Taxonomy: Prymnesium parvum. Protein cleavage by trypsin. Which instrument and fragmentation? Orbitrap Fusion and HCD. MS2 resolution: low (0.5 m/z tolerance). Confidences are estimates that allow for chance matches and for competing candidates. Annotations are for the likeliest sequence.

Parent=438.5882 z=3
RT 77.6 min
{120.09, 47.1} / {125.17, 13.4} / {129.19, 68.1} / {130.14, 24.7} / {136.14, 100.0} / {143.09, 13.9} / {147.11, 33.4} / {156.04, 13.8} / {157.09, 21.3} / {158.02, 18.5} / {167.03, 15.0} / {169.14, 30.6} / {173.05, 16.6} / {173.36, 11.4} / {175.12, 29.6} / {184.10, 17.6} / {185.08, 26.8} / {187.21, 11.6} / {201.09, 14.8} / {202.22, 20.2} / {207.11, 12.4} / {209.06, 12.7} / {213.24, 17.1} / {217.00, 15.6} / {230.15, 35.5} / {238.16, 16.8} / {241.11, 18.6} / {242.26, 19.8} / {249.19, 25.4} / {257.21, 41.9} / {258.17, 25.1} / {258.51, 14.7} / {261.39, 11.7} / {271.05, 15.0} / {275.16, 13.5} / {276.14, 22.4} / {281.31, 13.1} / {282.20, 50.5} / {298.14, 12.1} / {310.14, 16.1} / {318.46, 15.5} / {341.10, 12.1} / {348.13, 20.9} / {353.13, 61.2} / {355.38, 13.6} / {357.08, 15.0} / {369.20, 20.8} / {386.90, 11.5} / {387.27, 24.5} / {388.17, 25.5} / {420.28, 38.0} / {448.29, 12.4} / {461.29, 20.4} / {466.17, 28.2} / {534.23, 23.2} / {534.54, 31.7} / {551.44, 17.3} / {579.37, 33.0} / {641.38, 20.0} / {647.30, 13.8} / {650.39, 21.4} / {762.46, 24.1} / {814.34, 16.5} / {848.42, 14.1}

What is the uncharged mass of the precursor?
With 1.00728 as the proton mass, (m/z − 1.00728) × 3 = 1312.743 Da.

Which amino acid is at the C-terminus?
Lysine, symbol K.

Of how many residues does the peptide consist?
The peptide is 12 residues long.

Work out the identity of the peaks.
y1 +K at 147.11, y2 +Q at 275.16, y3 +L at 388.17, y4 +Y at 551.44, y9³⁺ at 353.13, b2 +LS at 201.09, b5 +GHA at 466.17, b6 +I at 579.37, y1-H2O at 129.19, y2-H2O at 257.21, b6-H2O²⁺ at 281.31, a3 at 230.15, Y immonium at 136.14

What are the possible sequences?
#1 LSGHAIIAYLQK, probability 0.99

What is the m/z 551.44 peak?
The peak at m/z 551.44 belongs to y4, i.e. the last 4 residues (YLQK), charge 1+.